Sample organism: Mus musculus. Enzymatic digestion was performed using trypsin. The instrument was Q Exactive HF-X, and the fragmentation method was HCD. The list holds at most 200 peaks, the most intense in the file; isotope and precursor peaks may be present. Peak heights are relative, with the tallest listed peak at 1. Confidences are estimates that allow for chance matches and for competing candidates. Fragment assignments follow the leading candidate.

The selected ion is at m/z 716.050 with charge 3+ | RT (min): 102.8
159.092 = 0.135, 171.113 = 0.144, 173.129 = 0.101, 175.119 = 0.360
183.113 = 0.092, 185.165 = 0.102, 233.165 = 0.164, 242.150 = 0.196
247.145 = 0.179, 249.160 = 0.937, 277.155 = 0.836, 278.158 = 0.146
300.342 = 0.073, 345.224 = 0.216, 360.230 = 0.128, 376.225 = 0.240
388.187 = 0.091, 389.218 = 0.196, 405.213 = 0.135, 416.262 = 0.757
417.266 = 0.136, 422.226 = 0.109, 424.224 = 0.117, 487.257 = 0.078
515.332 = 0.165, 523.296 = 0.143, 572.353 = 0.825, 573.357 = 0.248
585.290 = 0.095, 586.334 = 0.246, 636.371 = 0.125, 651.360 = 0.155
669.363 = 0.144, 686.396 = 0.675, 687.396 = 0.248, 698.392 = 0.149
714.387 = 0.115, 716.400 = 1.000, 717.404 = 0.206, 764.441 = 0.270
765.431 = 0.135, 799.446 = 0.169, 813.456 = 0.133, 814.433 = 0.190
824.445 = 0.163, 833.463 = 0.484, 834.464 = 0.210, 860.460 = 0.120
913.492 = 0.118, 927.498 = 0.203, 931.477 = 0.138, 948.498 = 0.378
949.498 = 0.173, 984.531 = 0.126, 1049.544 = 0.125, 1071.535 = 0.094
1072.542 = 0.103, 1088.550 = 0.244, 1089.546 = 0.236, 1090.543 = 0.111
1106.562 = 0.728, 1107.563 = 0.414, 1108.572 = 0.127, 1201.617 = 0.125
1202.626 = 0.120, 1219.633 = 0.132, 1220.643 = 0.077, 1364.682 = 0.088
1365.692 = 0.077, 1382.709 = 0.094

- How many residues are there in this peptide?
  The peptide is 19 residues long.

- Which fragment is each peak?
  y1 (175.119), y3 (345.224), y4 (416.262), y5 (515.332), y6 (572.353), y7 (686.396), y8 (833.463), y9 (948.498), y10 (1049.544), y11 (1106.562), y12 (1219.633), y13 (1382.709), b2 (277.155), b3 (376.225), b4 (523.296), b5 (636.371), b6 (764.441), b7 (927.498), y7-NH3 (669.363), y9-NH3 (931.477), y11-H2O (1088.550), y12-H2O (1201.617), y13-H2O (1364.682), a2 (249.160), int. LG (171.113), int. LQ (242.150), int. VF (247.145), int. LVF (360.230), int. FLQ (389.218), int. LQY (405.213), b2 M+1 (278.158), y4 M+1 (417.266), y6 M+1 (573.357), y7 M+1 (687.396), y8 M+1 (834.464), y9 M+1 (949.498), y11-H2O M+1 (1089.546), y11-H2O M+2 (1090.543), y11 M+1 (1107.563), y11 M+2 (1108.572), y12-H2O M+1 (1202.626), y12 M+1 (1220.643), y13-H2O M+1 (1365.692)

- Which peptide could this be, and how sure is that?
  YLVFLQYLGTDFNGVAAVR
Match probability: 99%

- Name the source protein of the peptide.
  tRNA pseudouridine synthase-like 1 (Pusl1, A2ADA5), residues 14 to 32.

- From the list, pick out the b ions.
  b2, b3, b4, b5, b6 and b7.

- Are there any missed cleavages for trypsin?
  The peptide contains none.